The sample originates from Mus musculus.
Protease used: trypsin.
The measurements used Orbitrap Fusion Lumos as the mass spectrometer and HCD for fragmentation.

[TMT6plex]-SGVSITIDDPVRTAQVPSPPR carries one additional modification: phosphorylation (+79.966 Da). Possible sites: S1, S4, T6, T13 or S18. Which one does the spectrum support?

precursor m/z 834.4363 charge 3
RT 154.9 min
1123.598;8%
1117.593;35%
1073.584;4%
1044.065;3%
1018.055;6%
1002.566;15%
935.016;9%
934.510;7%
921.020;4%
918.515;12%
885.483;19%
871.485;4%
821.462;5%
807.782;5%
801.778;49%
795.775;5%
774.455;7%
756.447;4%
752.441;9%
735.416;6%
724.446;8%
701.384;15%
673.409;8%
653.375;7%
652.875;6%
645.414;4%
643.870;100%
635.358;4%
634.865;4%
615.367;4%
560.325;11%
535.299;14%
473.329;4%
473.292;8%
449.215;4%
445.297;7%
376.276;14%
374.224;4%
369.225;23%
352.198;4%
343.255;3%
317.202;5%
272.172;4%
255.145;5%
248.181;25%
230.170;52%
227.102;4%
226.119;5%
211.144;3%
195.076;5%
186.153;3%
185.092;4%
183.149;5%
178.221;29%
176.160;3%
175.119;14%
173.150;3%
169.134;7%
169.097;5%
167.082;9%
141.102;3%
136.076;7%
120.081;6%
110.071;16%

Answer: S18 ([TMT6plex]-SGVSITIDDPVRTAQVPS[Phospho]PPR). Compatible with b14^2 at 821.462, b15^2 at 885.483 and b16^2 at 935.016: S18. Not compatible: T13. There is a fit between b15^2 at 885.483, b8 at 1002.566 and b9 at 1117.593 and S18, and none between b15^2 at 885.483, b8 at 1002.566 and b9 at 1117.593 and T6. Take b15^2 at 885.483, b8 at 1002.566 and b9 at 1117.593: this evidence fits S18 and not S4.

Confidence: 0.99
Peak annotations: 175.119 y1 | 230.170 whole tag | 255.145 y2-NH3 | 272.172 y2 | 317.202 b1 | 352.198 y3-NH3 | 369.225 y3 | 374.224 b2 | 445.297 a3 | 473.292 b3 | 535.299 y5-H3PO4 | 560.325 b4 | 643.870 y12-H3PO4^2 | 645.414 a5 | 653.375 int(PVRTAQ) | 673.409 b5 | 701.384 y13-H3PO4^2 | 735.416 b12^2 | 756.447 b6-H2O | 774.455 b6 | 801.778 precursor-H3PO4^3 | 821.462 b14^2 | 885.483 b15^2 | 934.510 y9-H3PO4 | 935.016 b16^2 | 1002.566 b8 | 1018.055 b18-H3PO4^2 | 1044.065 y20-H3PO4^2 | 1117.593 b9